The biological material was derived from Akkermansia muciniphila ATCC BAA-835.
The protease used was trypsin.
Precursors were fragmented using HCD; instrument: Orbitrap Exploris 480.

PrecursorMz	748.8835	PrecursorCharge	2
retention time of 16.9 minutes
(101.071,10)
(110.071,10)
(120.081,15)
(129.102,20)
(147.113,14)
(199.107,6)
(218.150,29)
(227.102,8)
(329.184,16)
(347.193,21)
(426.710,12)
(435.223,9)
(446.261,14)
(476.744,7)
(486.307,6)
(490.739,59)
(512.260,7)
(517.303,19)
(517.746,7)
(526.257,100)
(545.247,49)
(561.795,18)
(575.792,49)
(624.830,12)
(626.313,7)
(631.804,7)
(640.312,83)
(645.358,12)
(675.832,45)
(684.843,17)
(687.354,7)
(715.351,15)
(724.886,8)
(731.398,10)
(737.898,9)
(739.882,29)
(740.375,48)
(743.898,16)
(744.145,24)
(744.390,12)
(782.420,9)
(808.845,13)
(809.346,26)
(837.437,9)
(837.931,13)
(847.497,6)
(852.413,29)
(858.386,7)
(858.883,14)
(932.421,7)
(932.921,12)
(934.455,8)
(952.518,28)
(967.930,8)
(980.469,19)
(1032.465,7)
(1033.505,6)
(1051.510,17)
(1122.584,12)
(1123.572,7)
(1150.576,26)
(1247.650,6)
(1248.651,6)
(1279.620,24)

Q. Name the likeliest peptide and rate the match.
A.
1) RWSDGLHQAVEAK: 99%

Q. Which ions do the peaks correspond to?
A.
m/z 147.113: y1 +K
m/z 218.150: y2 +A
m/z 347.193: y3 +E
m/z 446.261: y4 +V
m/z 517.303: y5 +A
m/z 645.358: y6 +Q
m/z 782.420: y7 +H
m/z 952.518: y9 +GL
m/z 545.247: b4
m/z 715.351: b6 +GL
m/z 852.413: b7 +H
m/z 426.710: b7^2
m/z 980.469: b8 +Q
m/z 490.739: b8^2
m/z 1051.510: b9 +A
m/z 526.257: b9^2
m/z 1150.576: b10 +V
m/z 575.792: b10^2
m/z 1279.620: b11 +E
m/z 640.312: b11^2
m/z 675.832: b12^2 +A
m/z 129.102: y1-H2O
m/z 329.184: y3-H2O
m/z 1033.505: b9-H2O
m/z 517.746: b9-NH3^2
m/z 631.804: b11-NH3^2
m/z 687.354: a6
m/z 1122.584: a10
m/z 739.882: precursor-H2O^2
m/z 740.375: precursor-NH3^2
m/z 101.071: immonium Q
m/z 110.071: immonium H